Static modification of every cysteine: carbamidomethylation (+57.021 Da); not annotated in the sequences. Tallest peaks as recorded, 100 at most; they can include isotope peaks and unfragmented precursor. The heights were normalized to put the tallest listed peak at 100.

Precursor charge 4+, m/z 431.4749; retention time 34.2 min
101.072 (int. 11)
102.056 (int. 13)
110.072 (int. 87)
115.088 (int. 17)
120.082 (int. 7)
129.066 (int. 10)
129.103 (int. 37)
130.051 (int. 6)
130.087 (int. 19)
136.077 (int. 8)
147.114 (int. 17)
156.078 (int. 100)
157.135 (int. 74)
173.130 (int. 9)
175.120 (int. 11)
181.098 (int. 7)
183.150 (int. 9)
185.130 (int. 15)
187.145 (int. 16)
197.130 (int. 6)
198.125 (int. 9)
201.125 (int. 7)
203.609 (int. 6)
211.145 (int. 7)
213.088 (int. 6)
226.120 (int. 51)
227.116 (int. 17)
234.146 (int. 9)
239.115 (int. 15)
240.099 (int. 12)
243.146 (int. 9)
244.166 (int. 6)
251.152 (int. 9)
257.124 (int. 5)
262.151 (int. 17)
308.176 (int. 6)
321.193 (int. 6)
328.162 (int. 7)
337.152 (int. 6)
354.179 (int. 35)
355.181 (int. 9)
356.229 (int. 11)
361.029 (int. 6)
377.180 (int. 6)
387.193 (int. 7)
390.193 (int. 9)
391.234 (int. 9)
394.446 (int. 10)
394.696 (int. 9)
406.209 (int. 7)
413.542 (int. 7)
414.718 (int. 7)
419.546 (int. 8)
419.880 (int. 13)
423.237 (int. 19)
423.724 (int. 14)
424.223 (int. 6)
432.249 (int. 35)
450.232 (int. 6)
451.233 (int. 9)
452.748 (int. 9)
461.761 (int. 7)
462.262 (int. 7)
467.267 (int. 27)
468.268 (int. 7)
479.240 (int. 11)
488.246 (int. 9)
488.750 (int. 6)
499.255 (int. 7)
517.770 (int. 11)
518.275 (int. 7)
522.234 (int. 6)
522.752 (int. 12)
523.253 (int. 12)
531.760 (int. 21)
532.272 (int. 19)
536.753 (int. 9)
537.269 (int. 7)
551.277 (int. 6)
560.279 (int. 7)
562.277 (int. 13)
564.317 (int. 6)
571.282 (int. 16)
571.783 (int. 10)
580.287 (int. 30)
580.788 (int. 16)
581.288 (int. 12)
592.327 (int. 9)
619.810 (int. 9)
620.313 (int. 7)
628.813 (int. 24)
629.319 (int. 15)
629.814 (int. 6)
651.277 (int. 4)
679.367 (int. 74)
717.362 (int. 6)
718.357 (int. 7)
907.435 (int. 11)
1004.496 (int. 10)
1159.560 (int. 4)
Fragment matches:
156.078: y1 +H
227.116: y2 +A
328.162: y3 +T
562.277: y5 +PH
423.724: y7++ +QR
488.246: y8++ +E
531.760: y9++ +S
1159.560: y10 +P
580.287: y10++
387.193: y10+++
628.813: y11++ +P
419.546: y11+++
537.269: y14+++ +PQQ
211.145: b2 +LP
467.267: b4 +QQ
564.317: b5 +P
414.718: y7-H2O++
479.240: y8-H2O++
522.752: y9-H2O++
571.282: y10-H2O++
619.810: y11-H2O++
321.193: b3-H2O
450.232: b4-NH3
183.150: a2
354.179: int PQQ
451.233: int PQQP
101.072: Q immonium
102.056: E immonium
110.072: H immonium
355.181: int PQQ 13C
419.880: y11+++ 13C
424.223: y7++ 13C
468.268: b4 13C
488.750: y8++ 13C
523.253: y9-H2O++ 13C
571.783: y10-H2O++ 13C
580.788: y10++ 13C
581.288: y10++ 13C2
620.313: y11-H2O++ 13C
629.319: y11++ 13C
Assignment: LPQQPPSEQRPHTAH
Match confidence: very strong, 99%
Modifications: none | Precursor mass error: +6.2 ppm | Share of listed intensity explained: 45% | Bond coverage: 11 of 14 | Protein's organism: Homo sapiens

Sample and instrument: The sample was sourced from Homo sapiens. Fragmentation by HCD.